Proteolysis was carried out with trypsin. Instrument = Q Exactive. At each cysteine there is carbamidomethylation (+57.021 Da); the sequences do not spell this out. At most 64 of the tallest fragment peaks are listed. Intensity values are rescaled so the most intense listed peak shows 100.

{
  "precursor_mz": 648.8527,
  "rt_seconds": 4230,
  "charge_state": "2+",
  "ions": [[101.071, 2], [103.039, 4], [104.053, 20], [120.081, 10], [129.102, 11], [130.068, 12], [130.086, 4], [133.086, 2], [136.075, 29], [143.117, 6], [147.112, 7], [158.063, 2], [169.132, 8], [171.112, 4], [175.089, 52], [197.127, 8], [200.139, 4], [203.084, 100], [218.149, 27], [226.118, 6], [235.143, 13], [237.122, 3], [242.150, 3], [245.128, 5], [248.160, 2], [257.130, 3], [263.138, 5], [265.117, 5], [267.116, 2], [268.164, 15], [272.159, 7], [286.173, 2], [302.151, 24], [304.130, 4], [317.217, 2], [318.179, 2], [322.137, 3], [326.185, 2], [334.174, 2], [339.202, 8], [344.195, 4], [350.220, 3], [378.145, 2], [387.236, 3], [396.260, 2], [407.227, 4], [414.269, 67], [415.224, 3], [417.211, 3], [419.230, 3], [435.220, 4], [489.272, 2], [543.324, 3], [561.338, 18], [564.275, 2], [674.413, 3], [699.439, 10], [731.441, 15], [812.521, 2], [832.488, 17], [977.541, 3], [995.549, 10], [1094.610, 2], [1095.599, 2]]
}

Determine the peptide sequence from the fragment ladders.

With m/z 648.8527 and charge 2+, the precursor has a neutral mass of 1295.691 Da.

Start at 19.018 (water plus a proton) and follow the y series from the C-terminus:
y1 147.112: +128.094 = K
y2 218.149: +71.037 = A
y3 317.217: +99.068 = V
y4 414.269: +97.052 = P
y5 561.338: +147.069 = F
y6 674.413: +113.075 = L/I
y7 731.441: +57.028 = G
y8 832.488: +101.047 = T
y9 995.549: +163.061 = Y
y10 1094.610: +99.061 = V
Mass difference, last y ion to MH+: 202.09 = a gap (could be A + M, or T + T, in either order)

b ions: N-terminus first, starting mass one proton (1.007):
b2 203.084: +202.077 = a gap (could be A + M, or D + S, or T + T, in either order)
b3 302.151: +99.067 = V

What the steps support is <gap 202.077>VYTGLFPVAK; they leave the rest open. I and L are not distinguished.

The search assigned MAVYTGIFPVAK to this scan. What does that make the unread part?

The gap of 202.077 is MA, calculated 202.078.
Peptide mass: 1295.695 Da (calculated).

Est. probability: 99%
Explained peaks:
104.05  imm. M
120.08  imm. F
129.10  y1-H2O
130.09  y1-NH3
136.08  imm. Y
143.12  int AV-CO
147.11  y1
169.13  int PV-CO
171.11  int AV
175.09  a2
197.13  int PV
200.14  y2-H2O
203.08  b2
218.15  y2
235.14  int VY-CO
237.12  int YT-CO
245.13  int FP
263.14  int VY
265.12  int YT
268.16  int PVA
272.16  int TGI
302.15  b3
304.13  int YTG-H2O
317.22  y3
318.18  int GIF
322.14  int YTG
334.17  int AVY
344.20  int FPV
396.26  y4-H2O
414.27  y4
419.23  int TGIF
435.22  int AVYT
489.27  y9-H2O++
561.34  y5
674.41  y6
731.44  y7
832.49  y8
977.54  y9-H2O
995.55  y9
1094.61  y10